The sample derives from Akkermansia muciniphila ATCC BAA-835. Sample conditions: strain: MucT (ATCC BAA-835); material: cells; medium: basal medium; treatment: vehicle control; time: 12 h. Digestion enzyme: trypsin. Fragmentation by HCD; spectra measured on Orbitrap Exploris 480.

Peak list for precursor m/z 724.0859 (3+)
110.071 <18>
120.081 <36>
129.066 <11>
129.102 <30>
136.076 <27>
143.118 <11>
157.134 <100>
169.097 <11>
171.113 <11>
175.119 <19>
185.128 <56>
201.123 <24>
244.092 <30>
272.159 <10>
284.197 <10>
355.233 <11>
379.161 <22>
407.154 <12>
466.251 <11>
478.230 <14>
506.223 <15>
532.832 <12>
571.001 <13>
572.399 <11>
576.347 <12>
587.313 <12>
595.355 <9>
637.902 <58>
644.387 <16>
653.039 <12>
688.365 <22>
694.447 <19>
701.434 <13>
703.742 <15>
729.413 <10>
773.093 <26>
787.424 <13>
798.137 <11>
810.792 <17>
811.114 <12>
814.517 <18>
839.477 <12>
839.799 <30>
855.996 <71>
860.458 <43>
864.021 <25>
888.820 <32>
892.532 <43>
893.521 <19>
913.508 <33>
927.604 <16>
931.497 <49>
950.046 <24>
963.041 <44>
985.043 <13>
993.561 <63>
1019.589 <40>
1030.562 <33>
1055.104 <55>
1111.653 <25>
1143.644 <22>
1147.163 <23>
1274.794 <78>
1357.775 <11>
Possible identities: {"ALSDGPNQIPLHLLEGVLKR": "99%"}
Mods: none | Calculated monoisotopic mass: 2169.2270 Da | Precursor mass error: +4.1 ppm | Explained intensity: 36% | Bonds covered: 11 of 19 | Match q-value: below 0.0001 | Protein match: 3-deoxy-8-phosphooctulonate synthase (Amuc_0676, B2UPX8) | Residues: 242-261 | Taxon: Akkermansia muciniphila | Precursor neutral mass: 2169.236 Da | Residues the ladder does not order: A1-L2, P6-Q8, P10-L11, E15-K19
Explained peaks: y1 (175.119), y6 (701.434), y7 (814.517), y8 (927.604), y9 2+ (532.832), y11 (1274.794), y11 2+ (637.902), y12 2+ (694.447), y15 2+ (864.021), y16 2+ (892.532), y17 2+ (950.046), y18 2+ (993.561), b2 (185.128), b3 (272.159), y18-NH3 2+ (985.043), a2 (157.134), H immonium (110.071)